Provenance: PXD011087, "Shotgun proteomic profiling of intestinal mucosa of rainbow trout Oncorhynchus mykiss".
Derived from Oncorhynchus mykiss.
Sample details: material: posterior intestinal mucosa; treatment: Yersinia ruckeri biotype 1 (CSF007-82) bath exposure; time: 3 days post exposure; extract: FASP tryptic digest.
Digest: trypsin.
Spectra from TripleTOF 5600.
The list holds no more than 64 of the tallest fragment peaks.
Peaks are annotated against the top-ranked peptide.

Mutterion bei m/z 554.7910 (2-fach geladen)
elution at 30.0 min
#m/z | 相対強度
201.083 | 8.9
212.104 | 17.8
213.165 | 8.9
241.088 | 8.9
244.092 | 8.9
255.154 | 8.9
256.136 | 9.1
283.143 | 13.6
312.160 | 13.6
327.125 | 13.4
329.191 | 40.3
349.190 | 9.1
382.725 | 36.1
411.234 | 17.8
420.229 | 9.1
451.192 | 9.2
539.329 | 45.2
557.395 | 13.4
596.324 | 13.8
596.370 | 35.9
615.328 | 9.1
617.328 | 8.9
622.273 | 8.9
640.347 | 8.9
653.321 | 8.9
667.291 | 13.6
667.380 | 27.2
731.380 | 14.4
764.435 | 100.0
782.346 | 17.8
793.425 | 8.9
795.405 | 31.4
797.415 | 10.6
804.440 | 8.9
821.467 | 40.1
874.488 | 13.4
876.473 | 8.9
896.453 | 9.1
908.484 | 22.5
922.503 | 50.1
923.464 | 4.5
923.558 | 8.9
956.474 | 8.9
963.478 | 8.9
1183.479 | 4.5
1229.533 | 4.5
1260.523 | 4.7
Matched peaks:
329.19  y3
539.33  y5
667.38  y7
764.44  y8
382.73  y8^2
821.47  y9
411.23  y9^2
922.50  y10
667.29  b8
312.16  y3-NH3
804.44  y9-NH3
327.13  b4-H2O
Leading candidate: GETGPAGPIGPR, 99%
Bond coverage: 7 of 11
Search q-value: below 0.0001